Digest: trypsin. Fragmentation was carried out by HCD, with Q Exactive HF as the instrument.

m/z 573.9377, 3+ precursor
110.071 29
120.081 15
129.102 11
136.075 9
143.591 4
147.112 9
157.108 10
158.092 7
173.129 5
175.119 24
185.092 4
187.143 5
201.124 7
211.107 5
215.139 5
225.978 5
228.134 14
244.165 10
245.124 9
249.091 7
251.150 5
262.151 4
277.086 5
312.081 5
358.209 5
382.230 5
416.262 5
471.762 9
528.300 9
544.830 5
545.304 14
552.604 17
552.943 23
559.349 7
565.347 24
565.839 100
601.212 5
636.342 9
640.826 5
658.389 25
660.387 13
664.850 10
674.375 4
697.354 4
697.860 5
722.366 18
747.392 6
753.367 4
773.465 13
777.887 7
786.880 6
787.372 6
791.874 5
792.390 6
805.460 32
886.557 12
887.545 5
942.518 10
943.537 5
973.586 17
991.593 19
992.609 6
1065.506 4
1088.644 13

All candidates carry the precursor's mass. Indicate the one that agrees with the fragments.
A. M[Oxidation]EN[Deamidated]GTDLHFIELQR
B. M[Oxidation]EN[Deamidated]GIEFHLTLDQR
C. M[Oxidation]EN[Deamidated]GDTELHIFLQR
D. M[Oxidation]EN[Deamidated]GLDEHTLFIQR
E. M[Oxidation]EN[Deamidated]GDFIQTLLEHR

A (M[Oxidation]EN[Deamidated]GTDLHFIELQR). The b and y ions that match come to 13 for A, 6 for B, 8 for C, 7 for D and 6 for E.

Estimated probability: 99%
Marked peaks: y1 (175.12) | y3 (416.26) | y4 (545.30) | y5 (658.39) | y6 (805.46) | y7 (942.52) | y7++ (471.76) | y8++ (528.30) | y10++ (636.34) | y11++ (664.85) | y12++ (722.37) | y13++ (786.88) | b2 (277.09) | y1-H2O (157.11) | y1-NH3 (158.09) | y13-H2O++ (777.89) | b6-CH4SO (601.21) | a2 (249.09) | p-CH4SO+++ (552.60) | imm H (110.07) | imm F (120.08) | p-CH4SO+++ isotope (552.94)